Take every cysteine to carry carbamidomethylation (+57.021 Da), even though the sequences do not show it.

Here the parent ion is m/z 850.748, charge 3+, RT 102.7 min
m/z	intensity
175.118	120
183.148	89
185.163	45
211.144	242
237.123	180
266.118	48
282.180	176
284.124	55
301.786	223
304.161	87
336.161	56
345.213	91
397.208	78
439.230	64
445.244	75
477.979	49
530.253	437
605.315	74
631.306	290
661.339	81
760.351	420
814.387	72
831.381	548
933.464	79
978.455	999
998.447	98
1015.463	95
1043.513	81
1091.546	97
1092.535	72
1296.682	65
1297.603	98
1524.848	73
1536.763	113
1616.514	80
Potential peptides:
- TYAGYMSAGIPLAYIFAETPEER | 90%
Intensity explained: 70%; Bond coverage: 10 of 22; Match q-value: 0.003; Protein match: Protein disulfide-isomerase (SMACR_00384, A0A8S8ZR77); Neutral mass: 2549.222 Da; Termini: one end was not made by the enzyme; Order taken from the database: T1-A3, G4-I10, P11-Y14, P20-E21
Ion assignments: y(1) +R (175.118) | y(2) +E (304.161) | y(4) +PE (530.253) | y(5) +T (631.306) | y(6) +E (760.351) | y(7) +A (831.381) | y(8) +F (978.455) | y(9) +I (1091.546) | b(3) +TYA (336.161) | b(10) (1015.463) | a(2) (237.123) | internal IP-CO (183.148) | internal IP (211.144) | internal PLA (282.180) | internal PLAY (445.244)

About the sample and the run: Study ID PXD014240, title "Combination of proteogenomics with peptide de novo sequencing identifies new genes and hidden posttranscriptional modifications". Sampled organism(s): Sordaria macrospora. Sample details: strain: R19027 (wild type); genotype: wild type; genome: PRJNA391581; material: mycelium; time: 7 days; medium: BMM liquid medium; method: trypsin digestion, pH 8. Enzyme: trypsin.